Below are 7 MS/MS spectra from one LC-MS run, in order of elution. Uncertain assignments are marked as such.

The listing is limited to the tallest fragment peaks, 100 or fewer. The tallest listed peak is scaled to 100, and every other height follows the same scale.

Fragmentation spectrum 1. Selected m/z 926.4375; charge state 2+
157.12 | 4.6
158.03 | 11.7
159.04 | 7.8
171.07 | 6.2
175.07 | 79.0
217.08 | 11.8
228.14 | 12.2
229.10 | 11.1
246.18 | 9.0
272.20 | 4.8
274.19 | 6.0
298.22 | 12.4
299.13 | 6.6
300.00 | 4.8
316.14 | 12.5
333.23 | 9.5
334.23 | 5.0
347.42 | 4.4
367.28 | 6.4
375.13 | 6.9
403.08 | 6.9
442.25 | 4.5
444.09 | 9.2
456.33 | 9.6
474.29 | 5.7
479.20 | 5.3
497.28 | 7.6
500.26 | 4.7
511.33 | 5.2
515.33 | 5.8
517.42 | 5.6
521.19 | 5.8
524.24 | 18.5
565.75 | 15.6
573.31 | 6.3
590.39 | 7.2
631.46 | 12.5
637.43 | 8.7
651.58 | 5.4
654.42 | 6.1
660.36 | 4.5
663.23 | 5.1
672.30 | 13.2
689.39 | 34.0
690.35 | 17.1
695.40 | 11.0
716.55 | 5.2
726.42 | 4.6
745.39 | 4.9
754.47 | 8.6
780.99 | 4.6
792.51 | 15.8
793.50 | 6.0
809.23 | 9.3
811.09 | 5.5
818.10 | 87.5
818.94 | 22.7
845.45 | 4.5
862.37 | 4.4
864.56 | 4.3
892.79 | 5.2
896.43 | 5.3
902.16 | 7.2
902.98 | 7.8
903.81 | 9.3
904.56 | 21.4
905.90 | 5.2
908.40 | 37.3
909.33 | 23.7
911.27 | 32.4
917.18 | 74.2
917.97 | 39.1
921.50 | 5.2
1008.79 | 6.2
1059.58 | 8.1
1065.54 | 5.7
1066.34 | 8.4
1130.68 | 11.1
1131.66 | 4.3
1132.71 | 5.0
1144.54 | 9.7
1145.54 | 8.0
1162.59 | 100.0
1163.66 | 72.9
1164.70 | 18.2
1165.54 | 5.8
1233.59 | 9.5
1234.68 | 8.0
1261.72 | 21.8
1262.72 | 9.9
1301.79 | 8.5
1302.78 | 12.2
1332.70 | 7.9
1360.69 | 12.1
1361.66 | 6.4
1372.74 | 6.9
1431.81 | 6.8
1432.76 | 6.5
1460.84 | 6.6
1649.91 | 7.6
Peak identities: 157.12 = y1-H2O; 175.07 = y1; 217.08 = b2; 228.14 = y2-H2O; 246.18 = y2 or a3; 274.19 = b3; 316.14 = y3-NH3; 333.23 = y3; 375.13 = b4; 444.09 = b5-H2O; 474.29 = y5-NH3; 515.33 = b6-H2O; 573.31 = y6-NH3; 590.39 = y6; 631.46 = b13++; 672.30 = b7-NH3; 689.39 = b7; 690.35 = b7 13C; 695.40 = y14++; 792.51 = y8; 793.50 = y8 13C; 818.10 = y17++; 904.56 = y9-NH3; 917.18 = parent-H2O++; 921.50 = y9; 1059.58 = b11; 1065.54 = y11; 1130.68 = b12; 1131.66 = b12 13C; 1144.54 = y12-H2O; 1162.59 = y12; 1163.66 = y12 13C; 1233.59 = a13; 1261.72 = b13; 1262.72 = b13 13C; 1332.70 = a14; 1360.69 = b14; 1361.66 = b14 13C; 1372.74 = y14-NH3; 1431.81 = b15; 1432.76 = b15 13C
Putative peptide: SEGTSARPGSEAMVASSAR with an M+1 precursor, probability 99%
Calculated monoisotopic mass: 1849.8588 Da
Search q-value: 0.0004
Source protein: AHNAK nucleoprotein 2 (Ahnak2, A0A7N9VR94)
Position in protein: 3460-3478
Observed mass: 1850.860 Da (M+1 peak)
Stretches of unproven order: S1-E2, A6-R7, G9-S10, S17-A18

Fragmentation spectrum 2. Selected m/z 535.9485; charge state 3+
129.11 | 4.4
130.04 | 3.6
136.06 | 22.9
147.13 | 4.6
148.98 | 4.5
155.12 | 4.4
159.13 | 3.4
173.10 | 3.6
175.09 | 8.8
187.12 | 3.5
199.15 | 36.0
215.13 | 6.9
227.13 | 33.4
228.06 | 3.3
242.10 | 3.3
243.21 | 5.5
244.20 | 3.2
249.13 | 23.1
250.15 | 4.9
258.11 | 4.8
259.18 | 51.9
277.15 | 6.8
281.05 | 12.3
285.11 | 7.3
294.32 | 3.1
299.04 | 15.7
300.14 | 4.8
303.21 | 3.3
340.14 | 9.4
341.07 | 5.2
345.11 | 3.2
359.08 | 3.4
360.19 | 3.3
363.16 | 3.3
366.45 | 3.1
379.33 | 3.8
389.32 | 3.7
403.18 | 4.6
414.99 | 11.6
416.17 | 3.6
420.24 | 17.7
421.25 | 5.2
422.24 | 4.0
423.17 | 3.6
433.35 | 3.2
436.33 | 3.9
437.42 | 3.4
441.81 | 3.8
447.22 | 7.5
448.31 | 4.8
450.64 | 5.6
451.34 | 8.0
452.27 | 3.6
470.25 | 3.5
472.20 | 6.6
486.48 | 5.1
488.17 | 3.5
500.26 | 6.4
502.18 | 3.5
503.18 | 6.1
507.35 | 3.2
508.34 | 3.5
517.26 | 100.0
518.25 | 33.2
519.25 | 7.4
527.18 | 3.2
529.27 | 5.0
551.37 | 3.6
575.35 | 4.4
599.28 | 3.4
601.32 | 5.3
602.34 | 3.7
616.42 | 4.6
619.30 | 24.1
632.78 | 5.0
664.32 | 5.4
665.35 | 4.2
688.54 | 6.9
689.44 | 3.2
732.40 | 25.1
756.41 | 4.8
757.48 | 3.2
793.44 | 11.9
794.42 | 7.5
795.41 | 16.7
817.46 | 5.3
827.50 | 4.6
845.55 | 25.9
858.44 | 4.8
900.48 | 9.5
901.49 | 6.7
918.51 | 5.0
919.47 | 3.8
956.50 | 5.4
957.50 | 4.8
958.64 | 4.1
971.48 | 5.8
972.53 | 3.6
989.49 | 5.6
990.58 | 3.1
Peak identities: 175.09 = y1; 199.15 = b4++; 259.18 = y5++ or y2-NH3; 363.16 = y3; 420.24 = y4; 421.25 = y4 13C; 517.26 = y5; 518.25 = y5 13C; 601.32 = b6; 616.42 = y6; 817.46 = b8; 900.48 = b9-H2O or y9-NH3; 918.51 = b9; 989.49 = b10; 990.58 = b10 13C
Putative peptide: LPSVGFSETAVPGSTR with an M+1 precursor, probability 99%
Calculated monoisotopic mass: 1603.8206 Da
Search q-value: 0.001
Source protein: Periaxin (Prx, O55103)
Position in protein: 1367-1382
Observed mass: 1604.824 Da (M+1 peak)
Stretches of unproven order: L1-V4, G5-F6, S7-E8, S14-T15

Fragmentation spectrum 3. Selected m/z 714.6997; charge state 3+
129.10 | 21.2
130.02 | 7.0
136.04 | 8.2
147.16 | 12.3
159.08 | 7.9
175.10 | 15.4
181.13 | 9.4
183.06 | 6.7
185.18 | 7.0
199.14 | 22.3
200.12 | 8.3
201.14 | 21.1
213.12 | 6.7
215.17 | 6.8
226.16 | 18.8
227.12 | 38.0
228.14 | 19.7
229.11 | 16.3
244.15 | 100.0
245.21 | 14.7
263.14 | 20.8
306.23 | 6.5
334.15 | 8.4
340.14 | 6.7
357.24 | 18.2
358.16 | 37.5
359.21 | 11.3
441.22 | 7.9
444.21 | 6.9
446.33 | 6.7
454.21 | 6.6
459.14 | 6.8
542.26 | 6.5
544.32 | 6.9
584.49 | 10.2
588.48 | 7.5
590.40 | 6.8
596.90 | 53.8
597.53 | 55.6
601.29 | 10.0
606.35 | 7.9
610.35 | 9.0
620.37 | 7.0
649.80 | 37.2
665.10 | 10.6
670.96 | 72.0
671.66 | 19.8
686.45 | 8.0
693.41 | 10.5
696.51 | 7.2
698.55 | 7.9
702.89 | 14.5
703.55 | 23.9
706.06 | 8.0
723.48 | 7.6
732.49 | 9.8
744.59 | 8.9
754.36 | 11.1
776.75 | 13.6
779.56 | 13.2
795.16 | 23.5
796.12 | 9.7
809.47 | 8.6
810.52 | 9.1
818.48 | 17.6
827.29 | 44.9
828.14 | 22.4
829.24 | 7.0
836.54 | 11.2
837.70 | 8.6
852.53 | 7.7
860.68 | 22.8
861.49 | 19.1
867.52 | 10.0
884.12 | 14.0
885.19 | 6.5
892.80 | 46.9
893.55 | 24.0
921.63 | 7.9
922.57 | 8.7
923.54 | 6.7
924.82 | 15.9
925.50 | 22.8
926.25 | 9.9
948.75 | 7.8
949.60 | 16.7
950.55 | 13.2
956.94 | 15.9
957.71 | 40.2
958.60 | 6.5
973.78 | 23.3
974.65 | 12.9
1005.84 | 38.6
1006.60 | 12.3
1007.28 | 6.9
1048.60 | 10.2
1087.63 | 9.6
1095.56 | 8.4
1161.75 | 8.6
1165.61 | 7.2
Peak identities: 129.10 = y1-H2O; 147.16 = y1; 201.14 = a2; 226.16 = y2-H2O; 227.12 = y2-NH3; 244.15 = y2; 357.24 = y3; 358.16 = b3; 359.21 = b3 13C; 584.49 = y5; 590.40 = b5; 596.90 = y10++; 670.96 = y17+++; 702.89 = y12++; 706.06 = b12-H2O++; 776.75 = y13++; 779.56 = b13++; 810.52 = y7; 827.29 = y14++; 892.80 = y15++ or b15++; 949.60 = b16++; 956.94 = y16++; 1005.84 = y17++
Putative peptide: MPEMTM[Oxidation]PDIRLPEVQLPK with an M+1 precursor, probability 90%; or MPEM[Oxidation]TMPDIRLPEVQLPK with an M+1 precursor, probability 5%
The fragments leave the site open.
Calculated monoisotopic mass: 2140.0731 Da
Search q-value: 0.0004
Source protein: Periaxin (Prx, O55103)
Position in protein: 648-665
Observed mass: 2141.077 Da (M+1 peak)
Stretches of unproven order: P7-D8, I9-L11, P12-E13, V14-Q15

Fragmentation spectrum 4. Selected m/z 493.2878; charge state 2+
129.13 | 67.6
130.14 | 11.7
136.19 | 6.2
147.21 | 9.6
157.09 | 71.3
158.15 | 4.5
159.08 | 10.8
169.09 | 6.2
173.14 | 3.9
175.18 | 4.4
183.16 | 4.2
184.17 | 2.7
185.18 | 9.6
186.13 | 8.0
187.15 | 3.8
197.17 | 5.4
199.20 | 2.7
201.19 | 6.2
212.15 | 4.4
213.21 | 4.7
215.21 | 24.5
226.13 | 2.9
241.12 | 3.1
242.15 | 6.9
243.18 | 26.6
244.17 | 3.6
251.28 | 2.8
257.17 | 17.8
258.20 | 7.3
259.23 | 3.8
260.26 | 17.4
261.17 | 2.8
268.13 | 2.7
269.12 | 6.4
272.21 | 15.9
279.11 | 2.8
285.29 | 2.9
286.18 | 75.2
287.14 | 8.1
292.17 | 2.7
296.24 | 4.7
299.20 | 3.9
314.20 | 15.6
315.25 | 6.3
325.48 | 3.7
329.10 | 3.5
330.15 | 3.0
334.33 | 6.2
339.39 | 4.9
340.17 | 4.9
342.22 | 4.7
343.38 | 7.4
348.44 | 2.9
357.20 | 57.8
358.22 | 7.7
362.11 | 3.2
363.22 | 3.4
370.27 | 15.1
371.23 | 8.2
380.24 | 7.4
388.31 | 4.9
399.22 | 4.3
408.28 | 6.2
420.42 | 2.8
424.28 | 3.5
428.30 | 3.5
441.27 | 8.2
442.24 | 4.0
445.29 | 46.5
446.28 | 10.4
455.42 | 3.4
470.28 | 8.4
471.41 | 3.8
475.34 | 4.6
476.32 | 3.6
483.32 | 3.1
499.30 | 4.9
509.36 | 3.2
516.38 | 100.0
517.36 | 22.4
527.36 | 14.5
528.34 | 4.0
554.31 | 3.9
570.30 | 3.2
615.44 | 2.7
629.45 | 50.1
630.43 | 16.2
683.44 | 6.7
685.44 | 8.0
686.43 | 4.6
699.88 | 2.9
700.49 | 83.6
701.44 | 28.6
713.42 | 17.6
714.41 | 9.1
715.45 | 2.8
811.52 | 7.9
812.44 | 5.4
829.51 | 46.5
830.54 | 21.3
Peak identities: 129.13 = a1; 147.21 = y1; 157.09 = b1; 243.18 = y2-NH3; 260.26 = y2; 268.13 = b2-H2O; 286.18 = b2; 357.20 = b3; 358.22 = b3 13C; 370.27 = y3-H2O; 388.31 = y3; 428.30 = y4-NH3; 445.29 = y4; 446.28 = y4 13C; 470.28 = b4; 499.30 = y5-NH3; 516.38 = y5; 517.36 = y5 13C; 629.45 = y6; 630.43 = y6 13C; 683.44 = y7-NH3; 700.49 = y7; 701.44 = y7 13C; 829.51 = y8; 830.54 = y8 13C
Putative peptide: [Carbamyl]-LEAIAGQLK, probability 85%; or something else, probability 15%
Calculated monoisotopic mass: 984.5604 Da
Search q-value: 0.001
Source protein: Periaxin (Prx, O55103)
Position in protein: 1033-1041
Observed mass: 984.561 Da
Stretches of unproven order: none

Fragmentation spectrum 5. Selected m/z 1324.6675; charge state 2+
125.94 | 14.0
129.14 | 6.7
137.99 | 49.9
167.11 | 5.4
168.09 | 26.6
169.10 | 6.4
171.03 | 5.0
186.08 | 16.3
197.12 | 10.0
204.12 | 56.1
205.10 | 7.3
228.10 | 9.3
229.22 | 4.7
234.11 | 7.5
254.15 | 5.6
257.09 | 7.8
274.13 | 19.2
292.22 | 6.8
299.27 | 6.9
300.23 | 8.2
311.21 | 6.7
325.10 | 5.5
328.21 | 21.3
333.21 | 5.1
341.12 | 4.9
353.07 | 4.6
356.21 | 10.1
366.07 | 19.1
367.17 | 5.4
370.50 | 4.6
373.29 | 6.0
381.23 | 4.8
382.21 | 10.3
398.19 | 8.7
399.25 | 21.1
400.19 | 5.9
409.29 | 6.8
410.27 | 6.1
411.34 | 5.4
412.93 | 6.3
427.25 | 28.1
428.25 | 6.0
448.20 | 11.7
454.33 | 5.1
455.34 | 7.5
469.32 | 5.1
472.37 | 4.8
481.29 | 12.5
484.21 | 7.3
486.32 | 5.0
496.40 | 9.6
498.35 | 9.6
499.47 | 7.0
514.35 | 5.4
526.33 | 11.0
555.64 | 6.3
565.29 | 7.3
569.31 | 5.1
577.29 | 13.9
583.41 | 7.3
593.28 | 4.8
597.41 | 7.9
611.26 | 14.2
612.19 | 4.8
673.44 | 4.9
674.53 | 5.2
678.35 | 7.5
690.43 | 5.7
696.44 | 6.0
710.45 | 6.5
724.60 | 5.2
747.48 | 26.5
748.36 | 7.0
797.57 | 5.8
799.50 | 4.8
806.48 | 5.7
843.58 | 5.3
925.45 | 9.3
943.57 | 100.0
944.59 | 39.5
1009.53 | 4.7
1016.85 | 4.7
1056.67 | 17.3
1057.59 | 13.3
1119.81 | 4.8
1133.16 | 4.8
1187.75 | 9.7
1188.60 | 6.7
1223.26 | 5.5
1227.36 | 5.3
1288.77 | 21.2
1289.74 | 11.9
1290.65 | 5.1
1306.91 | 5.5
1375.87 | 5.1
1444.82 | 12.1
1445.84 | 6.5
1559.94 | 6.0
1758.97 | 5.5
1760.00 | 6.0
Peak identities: 129.14 = y1-H2O; 171.03 = b2; 228.10 = b3; 234.11 = y2; 299.27 = b4; 328.21 = a5; 333.21 = y3; 356.21 = b5; 399.25 = a6; 409.29 = b6-H2O; 427.25 = b6; 428.25 = b6 13C; 448.20 = y4; 498.35 = a7; 526.33 = b7; 565.29 = b8-H2O; 577.29 = y5; 583.41 = b8; 673.44 = y6-NH3; 678.35 = b9-H2O; 690.43 = y6; 696.44 = b9; 747.48 = y7; 748.36 = y7 13C; 925.45 = b12; 943.57 = y9; 944.59 = y9 13C; 1056.67 = y10; 1057.59 = y10 13C; 1187.75 = y11; 1188.60 = y11 13C; 1288.77 = y12; 1289.74 = y12 13C; 1444.82 = y14; 1445.84 = y14 13C; 1559.94 = y15
Putative peptide: VAGAGAVGLGGDYDGVTMLPVGLEDVSK with an M+1 precursor, probability 99%
Calculated monoisotopic mass: 2646.3211 Da
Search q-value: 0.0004
Source protein: Dipeptidase 1 (Dpep1, P31428)
Position in protein: 293-320
Observed mass: 2647.320 Da (M+1 peak)
Stretches of unproven order: V1-A2, G10-D12, G15-V16, P20-V21, S27-K28

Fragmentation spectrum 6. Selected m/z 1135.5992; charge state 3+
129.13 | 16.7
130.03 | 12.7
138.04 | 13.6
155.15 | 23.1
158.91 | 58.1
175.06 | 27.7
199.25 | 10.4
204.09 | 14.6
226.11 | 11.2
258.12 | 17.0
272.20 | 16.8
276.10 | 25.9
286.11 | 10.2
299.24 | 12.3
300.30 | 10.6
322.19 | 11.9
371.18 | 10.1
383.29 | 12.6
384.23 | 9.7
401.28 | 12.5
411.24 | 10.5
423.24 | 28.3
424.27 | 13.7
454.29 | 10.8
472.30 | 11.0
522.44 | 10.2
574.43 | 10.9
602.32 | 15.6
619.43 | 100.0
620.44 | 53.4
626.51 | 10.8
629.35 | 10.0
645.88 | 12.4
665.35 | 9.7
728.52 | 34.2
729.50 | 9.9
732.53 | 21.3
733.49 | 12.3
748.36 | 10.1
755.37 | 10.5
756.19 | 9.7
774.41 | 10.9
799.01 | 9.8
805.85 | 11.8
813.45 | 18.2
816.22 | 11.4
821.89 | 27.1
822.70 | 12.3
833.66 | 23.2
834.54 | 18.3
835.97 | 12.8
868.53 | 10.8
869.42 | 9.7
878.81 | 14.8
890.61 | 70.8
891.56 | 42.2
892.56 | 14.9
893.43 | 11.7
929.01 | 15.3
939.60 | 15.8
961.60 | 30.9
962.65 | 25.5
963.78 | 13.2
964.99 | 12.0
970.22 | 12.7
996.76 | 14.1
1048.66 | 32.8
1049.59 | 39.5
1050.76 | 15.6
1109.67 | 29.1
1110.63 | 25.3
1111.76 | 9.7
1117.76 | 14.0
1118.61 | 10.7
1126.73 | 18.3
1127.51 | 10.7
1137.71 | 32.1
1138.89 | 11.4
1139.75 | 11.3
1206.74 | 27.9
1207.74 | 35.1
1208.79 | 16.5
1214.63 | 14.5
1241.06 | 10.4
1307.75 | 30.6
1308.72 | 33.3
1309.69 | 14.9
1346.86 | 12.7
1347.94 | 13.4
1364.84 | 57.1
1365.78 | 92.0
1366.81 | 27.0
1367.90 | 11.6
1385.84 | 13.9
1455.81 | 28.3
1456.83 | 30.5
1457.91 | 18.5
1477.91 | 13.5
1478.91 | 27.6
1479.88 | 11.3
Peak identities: 175.06 = y1; 322.19 = y2; 423.24 = y3; 522.44 = y4; 574.43 = b5; 619.43 = y5; 620.44 = y5 13C; 728.52 = b13++; 732.53 = y6; 733.49 = y6 13C; 833.66 = y7; 868.53 = b7; 890.61 = y8; 891.56 = y8 13C; 939.60 = b8; 961.60 = y9; 1048.66 = y10; 1109.67 = b10; 1110.63 = b10 13C; 1206.74 = y12; 1307.75 = y13; 1364.84 = y14; 1455.81 = b13; 1456.83 = b13 13C; 1477.91 = y15
Putative peptide: KNPFSFFAGIFQAWITALGTASSAGTLPVTFR with an M+1 precursor, probability 70%; or KNPFSFFAGIFQ[Deamidated]AWITALGTASSAGTLPVTFR, probability 10%; or something else, probability 20%
The extra dalton could be deamidation or an isotope peak.
Observed mass: 3403.776 Da (M+1 peak)

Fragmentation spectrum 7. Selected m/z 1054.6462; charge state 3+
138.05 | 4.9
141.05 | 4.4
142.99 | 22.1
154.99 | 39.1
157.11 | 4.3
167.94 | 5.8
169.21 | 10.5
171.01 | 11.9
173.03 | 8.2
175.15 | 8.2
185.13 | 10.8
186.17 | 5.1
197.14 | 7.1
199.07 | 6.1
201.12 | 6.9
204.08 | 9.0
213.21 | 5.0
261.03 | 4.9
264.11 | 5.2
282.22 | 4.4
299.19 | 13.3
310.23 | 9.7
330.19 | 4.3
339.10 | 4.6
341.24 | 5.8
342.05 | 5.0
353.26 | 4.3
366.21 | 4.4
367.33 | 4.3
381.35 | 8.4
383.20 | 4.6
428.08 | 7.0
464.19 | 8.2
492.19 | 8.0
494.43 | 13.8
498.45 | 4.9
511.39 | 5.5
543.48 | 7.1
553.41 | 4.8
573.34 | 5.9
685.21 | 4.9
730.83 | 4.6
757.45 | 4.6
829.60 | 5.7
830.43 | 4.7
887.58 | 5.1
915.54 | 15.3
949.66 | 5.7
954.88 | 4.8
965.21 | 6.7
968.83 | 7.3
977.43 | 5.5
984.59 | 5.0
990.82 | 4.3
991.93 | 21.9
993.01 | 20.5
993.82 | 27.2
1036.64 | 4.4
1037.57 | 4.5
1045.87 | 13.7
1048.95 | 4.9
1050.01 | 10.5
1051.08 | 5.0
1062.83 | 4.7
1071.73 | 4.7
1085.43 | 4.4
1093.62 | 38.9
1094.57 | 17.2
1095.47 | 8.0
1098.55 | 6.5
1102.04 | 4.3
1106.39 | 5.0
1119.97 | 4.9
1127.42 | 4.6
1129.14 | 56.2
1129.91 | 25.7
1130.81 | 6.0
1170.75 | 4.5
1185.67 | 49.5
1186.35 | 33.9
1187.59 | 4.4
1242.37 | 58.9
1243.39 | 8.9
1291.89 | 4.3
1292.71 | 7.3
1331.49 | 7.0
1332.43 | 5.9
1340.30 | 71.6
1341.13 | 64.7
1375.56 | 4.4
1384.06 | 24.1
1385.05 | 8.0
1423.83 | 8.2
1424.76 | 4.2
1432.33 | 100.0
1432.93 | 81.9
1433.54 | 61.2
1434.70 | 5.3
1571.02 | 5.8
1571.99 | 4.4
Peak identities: 142.99 = a2; 171.01 = b2; 175.15 = y1; 282.22 = b3-NH3; 299.19 = b3; 543.48 = y4; 915.54 = b19++ or y17++; 1050.01 = y20++; 1093.62 = y21++; 1129.14 = y22++; 1185.67 = y23++; 1340.30 = y26++; 1432.33 = y28++
Putative peptide: GIQPSPVLLASLGVGLLTLLGLALGTYLVRR with an M+1 precursor, probability 98%
Calculated monoisotopic mass: 3159.9111 Da
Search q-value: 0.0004
Source protein: NADH-cytochrome b5 reductase 1 (Cyb5r1, Q9DB73)
Position in protein: 2-32
Observed mass: 3160.917 Da (M+1 peak)
Stretches of unproven order: G1-I2, P4-S5, P6-L8, L12-Y27, L28-R30

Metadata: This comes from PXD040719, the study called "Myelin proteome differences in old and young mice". Sample source (organism): Mus musculus. Conditions of this sample: strain: C57BL/6J; material: sciatic nerve myelin fraction (pooled nerves); extract: myelin isolated by sucrose gradient ultracentrifugation. The digesting enzyme was trypsin. Mass spectrometer Orbitrap Fusion Lumos, fragmentation HCD. MS2 resolution: low (0.5 m/z tolerance).